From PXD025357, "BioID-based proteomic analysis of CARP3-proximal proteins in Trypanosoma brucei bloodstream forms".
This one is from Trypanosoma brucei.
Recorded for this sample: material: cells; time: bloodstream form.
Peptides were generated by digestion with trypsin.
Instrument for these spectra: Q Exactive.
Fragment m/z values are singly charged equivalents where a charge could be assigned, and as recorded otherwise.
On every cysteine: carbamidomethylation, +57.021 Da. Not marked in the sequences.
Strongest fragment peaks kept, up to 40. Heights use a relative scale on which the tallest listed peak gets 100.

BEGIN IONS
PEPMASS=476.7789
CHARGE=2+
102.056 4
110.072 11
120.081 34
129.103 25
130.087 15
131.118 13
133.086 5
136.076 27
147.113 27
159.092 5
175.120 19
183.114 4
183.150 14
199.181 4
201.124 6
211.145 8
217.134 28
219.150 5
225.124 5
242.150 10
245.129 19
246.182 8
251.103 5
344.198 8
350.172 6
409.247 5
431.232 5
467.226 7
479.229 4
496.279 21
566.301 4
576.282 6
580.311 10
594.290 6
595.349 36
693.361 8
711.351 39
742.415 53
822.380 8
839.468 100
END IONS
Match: LPFVSYVK, almost certain
Modified residues: none
Elemental formula: C48H73N9O11
Calculated monoisotopic mass: 951.5430 Da
Explained intensity: 73%
Backbone bonds with an ion: 7 of 7
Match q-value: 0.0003
Annotation: 120.081 = imm F | 129.103 = y1-H2O | 130.087 = y1-NH3 | 136.076 = imm Y | 147.113 = y1 | 183.150 = a2 | 211.145 = b2 | 217.134 = internal PF-CO | 245.129 = internal PF | 246.182 = y2 | 251.103 = internal SY | 344.198 = internal PFV | 350.172 = internal VSY | 409.247 = y3 | 431.232 = internal PFVS | 496.279 = y4 | 594.290 = internal PFVSY | 595.349 = y5 | 693.361 = internal PFVSYV | 742.415 = y6 | 839.468 = y7